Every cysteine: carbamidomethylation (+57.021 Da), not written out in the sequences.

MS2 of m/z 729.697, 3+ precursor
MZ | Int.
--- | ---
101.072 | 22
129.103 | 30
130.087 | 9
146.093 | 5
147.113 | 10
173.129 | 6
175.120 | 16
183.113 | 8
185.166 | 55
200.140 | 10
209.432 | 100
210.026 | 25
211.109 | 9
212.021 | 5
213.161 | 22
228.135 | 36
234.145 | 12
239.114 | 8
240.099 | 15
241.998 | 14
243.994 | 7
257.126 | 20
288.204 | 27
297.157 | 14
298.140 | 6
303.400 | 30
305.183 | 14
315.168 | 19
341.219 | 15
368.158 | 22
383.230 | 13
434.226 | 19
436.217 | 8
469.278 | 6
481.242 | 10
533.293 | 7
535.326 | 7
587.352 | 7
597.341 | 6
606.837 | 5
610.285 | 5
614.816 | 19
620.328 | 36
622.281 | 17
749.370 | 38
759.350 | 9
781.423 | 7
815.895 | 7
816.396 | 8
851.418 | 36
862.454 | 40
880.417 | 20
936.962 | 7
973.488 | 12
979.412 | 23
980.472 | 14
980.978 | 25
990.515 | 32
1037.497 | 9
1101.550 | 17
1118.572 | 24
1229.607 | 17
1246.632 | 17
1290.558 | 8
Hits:
- INSIELARPVDGNGEGESSSR	99%
Modifications: none | Calculated mass: 2186.0564 Da | Explained intensity: 24% | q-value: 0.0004 | From protein: Large ribosomal subunit protein bL21m (mRpL21, Q9VVX4) | Protein positions: 178-198 | Precursor neutral mass: 2186.069 Da
Ion assignments:
| m/z | ion |
|---|---|
| 175.120 | y1 |
| 200.140 | a2 |
| 211.109 | b2-NH3 |
| 228.135 | b2 |
| 297.157 | b3-H2O |
| 298.140 | b3-NH3 |
| 315.168 | b3 |
| 436.217 | y4 |
| 622.281 | y6 |
| 759.350 | y15²⁺ |
| 815.895 | y16²⁺ |
| 816.396 | y16²⁺ iso1 |
| 880.417 | y17²⁺ |
| 936.962 | y18²⁺ |
| 979.412 | y10 |
| 980.472 | y19²⁺ |
| 980.978 | y19²⁺ iso1 |
| 1037.497 | y20²⁺ |
| 1290.558 | y13 |

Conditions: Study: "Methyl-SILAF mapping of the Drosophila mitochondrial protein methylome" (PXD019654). The sample analysed here came from Drosophila melanogaster. Protease for the digest: trypsin. Fragment ions were generated by HCD.